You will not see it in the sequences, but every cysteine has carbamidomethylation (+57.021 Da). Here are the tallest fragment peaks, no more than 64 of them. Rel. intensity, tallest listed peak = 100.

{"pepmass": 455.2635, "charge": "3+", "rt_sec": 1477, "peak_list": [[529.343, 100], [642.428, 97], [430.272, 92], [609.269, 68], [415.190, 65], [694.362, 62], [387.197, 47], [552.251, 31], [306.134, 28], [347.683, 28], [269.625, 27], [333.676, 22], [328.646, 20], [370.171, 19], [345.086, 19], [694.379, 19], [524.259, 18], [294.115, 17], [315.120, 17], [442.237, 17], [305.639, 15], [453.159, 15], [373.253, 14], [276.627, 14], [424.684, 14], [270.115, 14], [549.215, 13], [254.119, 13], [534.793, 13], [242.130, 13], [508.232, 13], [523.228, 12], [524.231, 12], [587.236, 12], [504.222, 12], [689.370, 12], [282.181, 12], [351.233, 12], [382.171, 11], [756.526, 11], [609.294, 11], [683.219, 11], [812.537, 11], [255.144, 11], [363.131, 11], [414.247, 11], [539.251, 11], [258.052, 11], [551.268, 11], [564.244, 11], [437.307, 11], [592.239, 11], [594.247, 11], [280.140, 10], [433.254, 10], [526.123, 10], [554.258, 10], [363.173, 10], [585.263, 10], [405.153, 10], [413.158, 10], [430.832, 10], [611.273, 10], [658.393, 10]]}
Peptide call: REEHGIIVGVVR, 0.99
Modifications: none | Formula: C59H102N20O17 | Calculated mass: 1362.7732 Da | Share of listed intensity explained: 42% | Cleavages seen: 7 of 11 | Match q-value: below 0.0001 | Neutral mass: 1362.769 Da
Annotation:
b4++	276.63
y3	373.25
a3	387.20
b3	415.19
y4	430.27
y5	529.34
b4	552.25
b5-NH3	592.24
b5	609.27
y6	642.43
y8	812.54

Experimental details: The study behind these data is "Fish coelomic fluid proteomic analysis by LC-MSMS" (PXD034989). Protease used: trypsin. Source instrument: timsTOF Pro.